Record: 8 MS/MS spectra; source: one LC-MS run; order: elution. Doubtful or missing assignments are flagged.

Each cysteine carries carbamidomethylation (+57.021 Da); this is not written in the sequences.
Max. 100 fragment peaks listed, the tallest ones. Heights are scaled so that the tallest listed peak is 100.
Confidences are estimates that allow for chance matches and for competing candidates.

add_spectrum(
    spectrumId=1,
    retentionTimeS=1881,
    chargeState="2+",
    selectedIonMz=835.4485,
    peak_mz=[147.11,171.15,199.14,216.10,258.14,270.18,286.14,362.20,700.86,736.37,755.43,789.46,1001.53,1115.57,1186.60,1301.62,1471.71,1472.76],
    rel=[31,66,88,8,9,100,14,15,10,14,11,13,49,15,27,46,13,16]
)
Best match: VVAVDANPDRGTLSQK
Estimated confidence: almost certain, 99%
PTMs: none | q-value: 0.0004 | Stretches of unproven order: V4-D5, P8-D9, R10-L13, S14-Q15
Ions assigned: y1 = 147.11, a2 = 171.15, b2 = 199.14, internal SQ = 216.10, y2-NH3 = 258.14, b3 = 270.18, internal AVD = 286.14, y3 = 362.20, y13(2+) = 700.86, y14(2+) = 736.37, y7 = 789.46, y9 = 1001.53, y10 = 1115.57, y11 = 1186.60

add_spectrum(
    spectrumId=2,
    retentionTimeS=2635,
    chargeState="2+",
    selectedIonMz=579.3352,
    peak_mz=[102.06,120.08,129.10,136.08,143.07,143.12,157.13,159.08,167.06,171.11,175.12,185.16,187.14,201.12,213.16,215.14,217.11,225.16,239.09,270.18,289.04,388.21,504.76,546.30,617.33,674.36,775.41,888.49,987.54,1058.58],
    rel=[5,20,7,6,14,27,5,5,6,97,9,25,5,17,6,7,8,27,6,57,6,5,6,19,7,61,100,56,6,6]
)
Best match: VAVITGAGSGIGR
Estimated confidence: about even, 50%
Next best: VAVLTGAGSGIGR (about even, 50%)
Ions assigned for the first candidate: a2 = 143.12, internal TG = 159.08, b2 = 171.11, y1 = 175.12, internal VI-CO = 185.16, internal IT-CO = 187.14, internal VI = 213.16, internal IT = 215.14, b3 = 270.18, y9(2+) = 388.21, y6 = 546.30, y7 = 617.33, y8 = 674.36, y9 = 775.41, y10 = 888.49, y11 = 987.54, y12 = 1058.58

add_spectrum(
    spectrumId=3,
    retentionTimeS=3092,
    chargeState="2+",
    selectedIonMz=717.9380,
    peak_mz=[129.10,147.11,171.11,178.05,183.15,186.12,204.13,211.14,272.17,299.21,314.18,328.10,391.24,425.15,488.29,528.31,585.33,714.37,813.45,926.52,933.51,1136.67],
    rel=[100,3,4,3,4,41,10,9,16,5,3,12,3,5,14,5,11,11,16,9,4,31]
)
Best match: LGKPLLVEGPAGVGK
Estimated confidence: almost certain, 99%
PTMs: none | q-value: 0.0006 | Stretches of unproven order: L1-G2, P4-L5, P10-V13
Ions assigned: y1-H2O = 129.10, y1 = 147.11, b2 = 171.11, y2-H2O = 186.12, y2 = 204.13, b3 = 299.21, y6 = 528.31, y7 = 585.33, y8 = 714.37, y9 = 813.45, y10 = 926.52, y12 = 1136.67

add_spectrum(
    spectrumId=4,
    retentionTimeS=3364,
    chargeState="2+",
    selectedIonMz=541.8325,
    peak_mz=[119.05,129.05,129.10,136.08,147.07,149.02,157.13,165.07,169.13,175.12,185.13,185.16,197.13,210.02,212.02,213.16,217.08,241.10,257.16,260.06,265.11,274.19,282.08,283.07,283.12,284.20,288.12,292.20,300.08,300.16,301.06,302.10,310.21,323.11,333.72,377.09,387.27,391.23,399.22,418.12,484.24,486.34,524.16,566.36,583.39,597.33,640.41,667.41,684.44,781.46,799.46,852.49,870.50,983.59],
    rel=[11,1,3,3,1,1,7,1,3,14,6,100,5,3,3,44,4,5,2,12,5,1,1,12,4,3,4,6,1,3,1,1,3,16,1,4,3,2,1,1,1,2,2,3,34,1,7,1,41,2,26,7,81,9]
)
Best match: VLADTPVIVR
Estimated confidence: almost certain, 99%
PTMs: none | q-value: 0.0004 | Stretches of unproven order: none
Ions assigned: internal LA-CO = 157.13, internal PV-CO = 169.13, y1 = 175.12, internal LA = 185.13, a2 = 185.16, internal PV = 197.13, b2 = 213.16, internal DT = 217.08, y2-NH3 = 257.16, y2 = 274.19, b3 = 284.20, internal ADT = 288.12, y5(2+) = 292.20, internal LAD = 300.16, internal PVI = 310.21, y6-H2O(2+) = 333.72, y3 = 387.27, y7-H2O(2+) = 391.23, b4 = 399.22, y4 = 486.34, y5-NH3 = 566.36, y5 = 583.39, b6 = 597.33, y6-NH3 = 667.41, y6 = 684.44, y7-H2O = 781.46, y7 = 799.46, y8-H2O = 852.49, y8 = 870.50, y9 = 983.59

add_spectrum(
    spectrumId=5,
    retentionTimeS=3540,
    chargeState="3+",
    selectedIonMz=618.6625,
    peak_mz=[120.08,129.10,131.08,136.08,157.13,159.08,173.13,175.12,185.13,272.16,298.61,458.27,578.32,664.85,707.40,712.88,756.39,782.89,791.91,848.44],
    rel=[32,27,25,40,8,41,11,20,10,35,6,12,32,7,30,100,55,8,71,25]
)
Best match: SALASPGDERELGIPVSR
Estimated confidence: highly likely, 90%
PTMs: none | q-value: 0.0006 | Stretches of unproven order: S1-A2, P6-D8, E9-I14, P15-S17
Ions assigned: a2 = 131.08, internal AL-CO = 157.13, b2 = 159.08, y1 = 175.12, internal AL = 185.13, b3 = 272.16, y4 = 458.27, y10(2+) = 578.32, y13(2+) = 712.88, y14(2+) = 756.39, y15-H2O(2+) = 782.89, y15(2+) = 791.91, y16(2+) = 848.44

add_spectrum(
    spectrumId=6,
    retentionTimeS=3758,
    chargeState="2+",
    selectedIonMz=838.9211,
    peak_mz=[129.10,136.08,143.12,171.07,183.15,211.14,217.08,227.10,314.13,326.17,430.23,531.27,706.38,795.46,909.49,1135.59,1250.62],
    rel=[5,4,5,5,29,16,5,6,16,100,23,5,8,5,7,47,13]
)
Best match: TDPIDPEAPPITPGEK
Estimated confidence: highly likely, 90%
PTMs: none | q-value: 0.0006 | Stretches of unproven order: T1-D2, P6-E7, A8-I11, P13-K16
Ions assigned: y1-H2O = 129.10, b2 = 217.08, b3 = 314.13, internal DPI = 326.17, y4 = 430.23, y5 = 531.27, y9 = 909.49, y11 = 1135.59, y12 = 1250.62

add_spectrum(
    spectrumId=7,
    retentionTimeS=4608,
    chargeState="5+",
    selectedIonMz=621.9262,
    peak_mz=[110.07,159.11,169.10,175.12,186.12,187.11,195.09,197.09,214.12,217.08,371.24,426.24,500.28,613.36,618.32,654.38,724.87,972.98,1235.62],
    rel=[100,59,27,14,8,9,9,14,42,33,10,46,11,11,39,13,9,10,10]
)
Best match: VNPDLDLTHGVAITSSIHPTADTHIEPVR
Estimated confidence: highly likely, 90%
PTMs: none | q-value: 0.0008 | Stretches of unproven order: V1-N2, P3-H18, P19-D22, T23-H24, P27-V28
Ions assigned: imm H = 110.07, y1 = 175.12, y3(2+) = 186.12, internal HG = 195.09, b2-NH3 = 197.09, b2 = 214.12, internal DT = 217.08, y3 = 371.24, y7(2+) = 426.24, y4 = 500.28, y5 = 613.36, y11(2+) = 618.32, y11 = 1235.62

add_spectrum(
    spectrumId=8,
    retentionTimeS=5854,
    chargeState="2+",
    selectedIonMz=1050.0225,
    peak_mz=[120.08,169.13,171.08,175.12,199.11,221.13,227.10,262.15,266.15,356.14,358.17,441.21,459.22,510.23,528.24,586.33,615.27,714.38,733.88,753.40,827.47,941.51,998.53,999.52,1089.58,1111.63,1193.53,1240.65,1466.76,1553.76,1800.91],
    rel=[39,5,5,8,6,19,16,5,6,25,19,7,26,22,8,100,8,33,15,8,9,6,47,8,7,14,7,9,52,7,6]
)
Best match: [Gln->pyro-Glu]-QVFTSSPEELGNIQPNLSR
Estimated confidence: almost certain, 99%
PTMs: cyclisation to pyroglutamate on the N-terminus | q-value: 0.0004 | Stretches of unproven order: Q1-F3, P7-E8, P15-L17
Ions assigned: imm F = 120.08, y1 = 175.12, internal PE-CO = 199.11, internal PE = 227.10, y2 = 262.15, internal PEE = 356.14, b3 = 358.17, b4-H2O = 441.21, b4 = 459.22, b5-H2O = 528.24, y5 = 586.33, b6-H2O = 615.27, y6 = 714.38, y13(2+) = 733.88, y7 = 827.47, y8 = 941.51, y9 = 998.53, y10 = 1111.63, y11 = 1240.65, y13 = 1466.76

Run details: Experimental condition: organism: Mycobacterium smegmatis; material: cell lysate immunoprecipitate; treatment: anti-FLAG pull-down; time: 12 h growth. Cleaved with trypsin. Peptides were fragmented with HCD and the spectra were recorded on orbitrap.